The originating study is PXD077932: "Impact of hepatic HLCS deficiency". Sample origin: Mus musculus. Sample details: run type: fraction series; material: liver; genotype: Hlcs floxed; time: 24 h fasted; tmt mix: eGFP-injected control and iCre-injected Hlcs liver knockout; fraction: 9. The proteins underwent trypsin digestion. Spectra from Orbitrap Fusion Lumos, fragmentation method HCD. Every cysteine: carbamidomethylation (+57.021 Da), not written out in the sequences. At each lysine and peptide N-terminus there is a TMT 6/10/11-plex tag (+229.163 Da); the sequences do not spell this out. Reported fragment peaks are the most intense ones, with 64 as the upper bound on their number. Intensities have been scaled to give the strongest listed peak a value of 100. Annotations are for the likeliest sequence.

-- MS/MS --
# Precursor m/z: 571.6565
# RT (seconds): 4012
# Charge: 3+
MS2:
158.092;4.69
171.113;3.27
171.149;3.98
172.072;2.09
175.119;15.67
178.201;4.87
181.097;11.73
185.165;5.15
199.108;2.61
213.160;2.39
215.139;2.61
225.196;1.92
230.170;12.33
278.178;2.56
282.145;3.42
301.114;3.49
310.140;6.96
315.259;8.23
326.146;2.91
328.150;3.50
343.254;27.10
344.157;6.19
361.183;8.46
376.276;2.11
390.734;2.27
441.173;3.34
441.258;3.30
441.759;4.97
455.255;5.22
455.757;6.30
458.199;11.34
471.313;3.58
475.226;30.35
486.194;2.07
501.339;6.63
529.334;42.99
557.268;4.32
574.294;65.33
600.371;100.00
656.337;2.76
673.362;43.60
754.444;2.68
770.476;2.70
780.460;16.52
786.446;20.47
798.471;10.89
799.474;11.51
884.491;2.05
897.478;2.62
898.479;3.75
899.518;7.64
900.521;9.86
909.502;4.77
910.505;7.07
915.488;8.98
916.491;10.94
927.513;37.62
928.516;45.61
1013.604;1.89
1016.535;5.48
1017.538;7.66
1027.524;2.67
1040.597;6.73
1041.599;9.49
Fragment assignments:
- y1, 175.119
- y3, 361.183
- y3^2, 181.097
- y4, 475.226
- y5, 574.294
- y6, 673.362
- y7, 786.446
- y8, 915.488
- y9, 1016.535
- b1, 343.254
- b2, 529.334
- b3, 600.371
- b5, 798.471
- b6, 927.513
- b7, 1040.597
- y1-NH3, 158.092
- y3-NH3, 344.157
- y4-NH3, 458.199
- y5-NH3, 557.268
- y6-NH3, 656.337
- y8-H2O, 897.478
- b5-H2O, 780.460
- b6-H2O, 909.502
- a1, 315.259
- a2, 501.339
- a5, 770.476
- a6, 899.518
- int. PT-CO, 171.113
- int. NG, 172.072
- int. LV-CO, 185.165
- int. PT, 199.108
- int. LV, 213.160
- int. NGE, 301.114
- int. PTE-H2O, 310.140
- int. PTE, 328.150
- cleaved tag, 230.170
Rank 1: LWAPTELVVNGER
Estimated confidence: confident
Bond coverage: 11 of 12
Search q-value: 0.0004
Precursor neutral mass: 1711.948 Da